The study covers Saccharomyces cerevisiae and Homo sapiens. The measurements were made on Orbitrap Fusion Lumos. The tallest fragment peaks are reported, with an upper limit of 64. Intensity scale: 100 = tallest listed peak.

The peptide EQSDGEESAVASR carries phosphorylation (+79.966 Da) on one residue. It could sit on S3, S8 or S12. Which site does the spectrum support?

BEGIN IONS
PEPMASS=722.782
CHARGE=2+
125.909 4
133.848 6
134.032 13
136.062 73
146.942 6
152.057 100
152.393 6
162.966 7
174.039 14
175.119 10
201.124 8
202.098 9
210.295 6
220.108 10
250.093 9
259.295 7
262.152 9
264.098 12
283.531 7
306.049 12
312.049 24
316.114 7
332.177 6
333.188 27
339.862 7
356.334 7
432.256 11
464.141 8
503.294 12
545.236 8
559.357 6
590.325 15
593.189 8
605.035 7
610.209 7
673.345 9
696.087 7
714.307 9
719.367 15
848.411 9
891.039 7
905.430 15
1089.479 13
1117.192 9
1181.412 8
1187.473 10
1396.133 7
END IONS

It is on S3, making the peptide EQS(ph)DGEESAVASR. The ions y6 at 590.325, y7 at 719.367 and y9 at 905.430 fit S3 and not S8. Take y3 at 333.188, y6 at 590.325 and y7 at 719.367: this evidence fits S3 and not S12.

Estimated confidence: firm, 99%
Annotated peaks: 175.119 = y1, 262.152 = y2, 333.188 = y3, 432.256 = y4, 503.294 = y5, 590.325 = y6, 719.367 = y7, 848.411 = y8, 905.430 = y9, 1187.473 = y11, 1089.479 = y11-H3PO4, 316.114 = internal GEE